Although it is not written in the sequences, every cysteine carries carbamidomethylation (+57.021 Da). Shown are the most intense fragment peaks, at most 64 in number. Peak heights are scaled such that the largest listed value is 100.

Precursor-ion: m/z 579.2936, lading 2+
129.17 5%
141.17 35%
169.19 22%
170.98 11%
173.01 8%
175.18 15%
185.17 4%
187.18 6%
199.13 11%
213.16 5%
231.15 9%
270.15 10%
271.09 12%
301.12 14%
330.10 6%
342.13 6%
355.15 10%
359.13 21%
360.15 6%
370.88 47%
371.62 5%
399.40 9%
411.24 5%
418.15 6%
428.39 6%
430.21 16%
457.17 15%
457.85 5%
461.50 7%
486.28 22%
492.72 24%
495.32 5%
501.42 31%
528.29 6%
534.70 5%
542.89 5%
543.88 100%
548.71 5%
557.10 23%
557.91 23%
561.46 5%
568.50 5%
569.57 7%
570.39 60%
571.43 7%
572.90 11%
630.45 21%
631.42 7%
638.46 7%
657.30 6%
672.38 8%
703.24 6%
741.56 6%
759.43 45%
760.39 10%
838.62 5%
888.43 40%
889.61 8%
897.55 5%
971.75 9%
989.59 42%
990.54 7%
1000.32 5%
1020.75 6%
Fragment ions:
175.18,y1 +R
359.13,y3 +AL
430.21,y4 +A
501.42,y5 +A
630.45,y6 +E
759.43,y7 +E
888.43,y8 +E
989.59,y9 +T
495.32,y9(2+)
543.88,y10(2+) +P
169.19,b2 +AP
270.15,b3 +T
399.40,b4 +E
528.29,b5 +E
657.30,b6 +E
271.09,y2-17
741.56,y7-18
486.28,y9-18(2+)
141.17,a2
570.39,parent-18(2+)
360.15,y3 M+1
631.42,y6 M+1
760.39,y7 M+1
889.61,y8 M+1
990.54,y9 M+1
Ranking: {"APTEEEAAALR": "99%"}
Theoretical neutral mass: 1156.5724 Da
Precursor mass error: +0.2 ppm
Protein match: Lysine--tRNA ligase (lysS, A0A2N9AQG4)
Protein positions: 465-475
Protein's organism: Methylorubrum extorquens

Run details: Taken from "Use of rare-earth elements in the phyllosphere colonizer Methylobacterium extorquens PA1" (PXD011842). Species sampled: Methylorubrum extorquens PA1. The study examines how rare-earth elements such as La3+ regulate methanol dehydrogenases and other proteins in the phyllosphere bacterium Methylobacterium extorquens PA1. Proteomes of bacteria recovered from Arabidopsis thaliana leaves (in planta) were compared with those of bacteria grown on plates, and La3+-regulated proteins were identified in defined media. Experimental condition: strain: PA1; material: bacterial cells. Enzymatic digestion was performed using trypsin. The measurements used Orbitrap Fusion as the mass spectrometer and HCD for fragmentation. Fragment masses are of low resolution, good to about 0.5 m/z.